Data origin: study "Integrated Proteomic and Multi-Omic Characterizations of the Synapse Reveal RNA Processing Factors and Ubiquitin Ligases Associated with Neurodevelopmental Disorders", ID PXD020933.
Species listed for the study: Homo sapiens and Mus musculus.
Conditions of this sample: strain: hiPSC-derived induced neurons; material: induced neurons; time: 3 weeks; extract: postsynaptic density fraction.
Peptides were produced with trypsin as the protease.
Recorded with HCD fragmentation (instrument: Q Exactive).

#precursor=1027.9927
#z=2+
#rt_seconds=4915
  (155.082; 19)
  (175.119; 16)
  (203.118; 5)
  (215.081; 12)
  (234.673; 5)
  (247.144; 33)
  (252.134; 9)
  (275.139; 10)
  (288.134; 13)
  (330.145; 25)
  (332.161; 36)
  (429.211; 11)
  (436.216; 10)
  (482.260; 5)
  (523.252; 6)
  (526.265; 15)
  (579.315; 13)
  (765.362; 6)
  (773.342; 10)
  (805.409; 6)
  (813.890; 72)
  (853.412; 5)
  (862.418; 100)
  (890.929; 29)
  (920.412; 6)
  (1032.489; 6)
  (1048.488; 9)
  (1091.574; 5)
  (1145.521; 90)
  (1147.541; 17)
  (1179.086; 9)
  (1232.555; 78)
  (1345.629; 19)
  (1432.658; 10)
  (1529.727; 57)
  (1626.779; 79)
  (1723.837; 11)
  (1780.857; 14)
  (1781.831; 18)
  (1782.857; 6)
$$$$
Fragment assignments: GP internal (155.082); y(1)+ (175.119); a(2)+ (247.144); GPP internal (252.134); b(2)+ (275.139); b(3)+ (332.161); b(4)+ (429.211); y(4)+ (436.216); PPSLS internal (482.260); y(5)+ (523.252); b(5)+ (526.265); PPPSLS internal (579.315); y(15)++ (765.362); y(7)+ (773.342); y(16)++ (813.890); y(17)-H2O++ (853.412); y(17)++ (862.418); y(18)++ (890.929); y(8)+ (920.412); y(11)+ (1145.521); y(12)+ (1232.555); y(13)+ (1345.629); y(14)+ (1432.658); y(15)+ (1529.727); y(16)+ (1626.779); y(17)+ (1723.837); y(18)+ (1780.857)
Candidate peptides:
1) (+26.02)-TFGPPPSLSPGAFSYSSSSR - likely, 80%
Measured neutral mass: 2053.971 Da